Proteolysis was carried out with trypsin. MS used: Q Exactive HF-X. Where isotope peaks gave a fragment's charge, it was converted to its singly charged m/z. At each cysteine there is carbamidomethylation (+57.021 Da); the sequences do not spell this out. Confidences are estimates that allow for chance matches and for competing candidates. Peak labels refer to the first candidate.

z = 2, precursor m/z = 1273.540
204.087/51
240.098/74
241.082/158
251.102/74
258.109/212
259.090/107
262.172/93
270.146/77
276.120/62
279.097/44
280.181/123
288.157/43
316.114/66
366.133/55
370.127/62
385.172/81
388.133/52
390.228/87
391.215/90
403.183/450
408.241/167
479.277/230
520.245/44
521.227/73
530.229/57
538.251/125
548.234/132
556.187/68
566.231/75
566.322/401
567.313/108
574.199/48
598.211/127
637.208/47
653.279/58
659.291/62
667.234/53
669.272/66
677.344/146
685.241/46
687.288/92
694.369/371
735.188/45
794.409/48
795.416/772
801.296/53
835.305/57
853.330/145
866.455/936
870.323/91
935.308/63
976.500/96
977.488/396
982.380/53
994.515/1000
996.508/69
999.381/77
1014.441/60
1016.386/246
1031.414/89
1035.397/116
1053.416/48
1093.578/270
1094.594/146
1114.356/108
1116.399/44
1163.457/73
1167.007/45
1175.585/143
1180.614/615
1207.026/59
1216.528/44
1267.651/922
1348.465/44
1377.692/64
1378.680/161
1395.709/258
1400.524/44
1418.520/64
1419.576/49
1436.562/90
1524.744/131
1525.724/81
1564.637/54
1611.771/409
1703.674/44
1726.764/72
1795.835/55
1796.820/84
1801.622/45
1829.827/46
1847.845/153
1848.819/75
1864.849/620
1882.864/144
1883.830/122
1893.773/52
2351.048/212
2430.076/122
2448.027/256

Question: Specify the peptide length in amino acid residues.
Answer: Its length is 23 residues.

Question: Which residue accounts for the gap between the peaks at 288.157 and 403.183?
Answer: The interval measures 115.026 and matches aspartate (D), residue mass 115.027.

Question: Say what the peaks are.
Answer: y2 +EK(+4) 280.18 | y3 +Q 408.24 | y4 +A 479.28 | y6 +QS 694.37 | y7 +T 795.42 | y8 +A 866.46 | y9 +Q 994.52 | y10 +V 1093.58 | y11 +S 1180.61 | y12 +S 1267.65 | y13 +Q 1395.71 | y14 +E 1524.74 | y15 +S 1611.77 | b3 +SSL 288.16 | b4 +D 403.18 | b6 +YS 653.28 | b8 +S(ph)D 935.31 | y2-H2O 262.17 | y3-H2O 390.23 | y3-NH3 391.22 | y6-NH3 677.34 | y9-H2O 976.50 | y9-NH3 977.49 | y13-H2O 1377.69 | y13-NH3 1378.68 | y17-H3PO4 1795.84 | y18-H3PO4 1882.86 | b3-H2O 270.15 | b4-H2O 385.17 | b5-H2O 548.23 | b10-H3PO4 1053.42 | b12-H2O 1348.47 | internal-EQ-H2O 240.10 | internal-YS 251.10 | internal-EQ 258.11 | internal-DY 279.10 | internal-DYS 366.13

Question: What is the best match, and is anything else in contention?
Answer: SSLDYSS(ph)DSEQSSVQATQSAQEK(+4) (fairly confident); SSLDYS(ph)SDSEQSSVQATQSAQEK(+4) (doubtful)
Same sequence; the site is what is uncertain.

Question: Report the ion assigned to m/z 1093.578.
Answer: The peak at m/z 1093.578 is assigned to y10, which represents the last 10 residues (VQATQSAQEK), charge 1+.